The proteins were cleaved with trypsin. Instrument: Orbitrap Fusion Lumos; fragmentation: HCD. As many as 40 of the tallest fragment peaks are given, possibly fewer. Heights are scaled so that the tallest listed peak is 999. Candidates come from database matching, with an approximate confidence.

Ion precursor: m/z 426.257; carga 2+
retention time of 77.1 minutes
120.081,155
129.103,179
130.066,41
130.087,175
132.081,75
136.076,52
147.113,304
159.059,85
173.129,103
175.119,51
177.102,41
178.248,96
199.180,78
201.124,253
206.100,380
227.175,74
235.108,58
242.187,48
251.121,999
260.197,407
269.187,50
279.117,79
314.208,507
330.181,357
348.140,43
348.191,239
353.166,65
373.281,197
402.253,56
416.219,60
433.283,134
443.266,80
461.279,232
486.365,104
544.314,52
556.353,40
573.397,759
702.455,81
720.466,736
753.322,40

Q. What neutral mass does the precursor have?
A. Subtract 1.00728 from the m/z and multiply the result by 2: 850.499 Da.

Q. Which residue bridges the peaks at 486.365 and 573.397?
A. A difference of 87.032 is observed; it matches serine (S), residue mass 87.032.

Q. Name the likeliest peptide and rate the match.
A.
1) MFSLLIK	very strong, 99%

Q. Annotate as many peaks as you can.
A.
a2	251.121
y5	573.397
y6	720.466
internal-SLL	314.208
y2	260.197
internal-FSL-H2O	330.181
y1	147.113
internal-SL	201.124
internal-FSL	348.191
internal-FSLL	461.279
y3	373.281
y1-H2O	129.103
y1-NH3	130.087
immonium F	120.081
y4	486.365
internal-SL-CO	173.129
y6-H2O	702.455
b2	279.117
internal-LL-CO	199.180
internal-LL	227.175
internal-FS	235.108
y2-H2O	242.187
b3-H2O	348.140

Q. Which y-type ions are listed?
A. y1, y2, y3, y4, y5 and y6.

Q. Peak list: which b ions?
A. b2.

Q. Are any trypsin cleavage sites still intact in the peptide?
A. There are none.